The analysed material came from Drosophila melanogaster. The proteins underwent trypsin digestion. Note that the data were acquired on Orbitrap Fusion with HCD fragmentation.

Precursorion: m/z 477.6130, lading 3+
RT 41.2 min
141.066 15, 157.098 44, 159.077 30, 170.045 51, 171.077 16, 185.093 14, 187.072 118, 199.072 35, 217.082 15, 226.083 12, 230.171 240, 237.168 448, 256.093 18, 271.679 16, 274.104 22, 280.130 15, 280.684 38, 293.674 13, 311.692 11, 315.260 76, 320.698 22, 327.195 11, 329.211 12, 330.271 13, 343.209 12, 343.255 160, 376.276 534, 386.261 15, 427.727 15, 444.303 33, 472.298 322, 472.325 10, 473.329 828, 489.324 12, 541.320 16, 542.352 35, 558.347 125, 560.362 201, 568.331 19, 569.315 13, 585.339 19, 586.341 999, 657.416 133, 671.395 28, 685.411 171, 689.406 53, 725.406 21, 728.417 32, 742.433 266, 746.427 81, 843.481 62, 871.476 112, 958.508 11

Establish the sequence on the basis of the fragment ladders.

Precursor (3+) at m/z 477.6130: neutral mass 1429.817 Da.

y series (read from the C-terminus; start 19.018, water plus a proton):
y1 376.276: +357.258 = K(+229.16)
y2 473.329: +97.053 = P
y3 560.362: +87.033 = S
y4 689.406: +129.044 = E
y5 746.427: +57.021 = G
Going from the last y ion to the whole peptide (MH+): 684.40 = an unresolved gap

Reading the b ions from the N-terminus, with a proton (1.007) as the start:
b1 343.255: +342.248 = L/I with the terminal +229.16
b2 472.298: +129.043 = E
b3 586.341: +114.043 = N
b4 685.411: +99.070 = V
b5 742.433: +57.022 = G
b6 871.476: +129.043 = E
b7 958.508: +87.032 = S
What is left from the last b ion to MH+ less water: 454.31 = a gap that may be K(+229.16) + P (this step gives no order)

Peptide match (+229.16)-IENVGESPK(+229.16); calc. mass 1429.818 Da. Caveat: nothing in these steps tells L from I.

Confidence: 99%
Fragment ions:
y1 376.276
y2 473.329
y2^2 237.168
y3 560.362
y3^2 280.684
y4 689.406
y5 746.427
b1 343.255
b2 472.298
b3 586.341
b4 685.411
b5 742.433
b6 871.476
b7 958.508
y3-18 542.352
y3-18^2 271.679
y4-18 671.395
y5-18 728.417
b3-18 568.331
b3-17 569.315
b5-17 725.406
a1 315.260
a2 444.303
a3 558.347
a4 657.416
a6 843.481
internal-VG 157.098
internal-GE-28 159.077
internal-SP 185.093
internal-GE 187.072
internal-ES-18 199.072
internal-ES 217.082
internal-GES-18 256.093
internal-GES 274.104
whole tag 230.171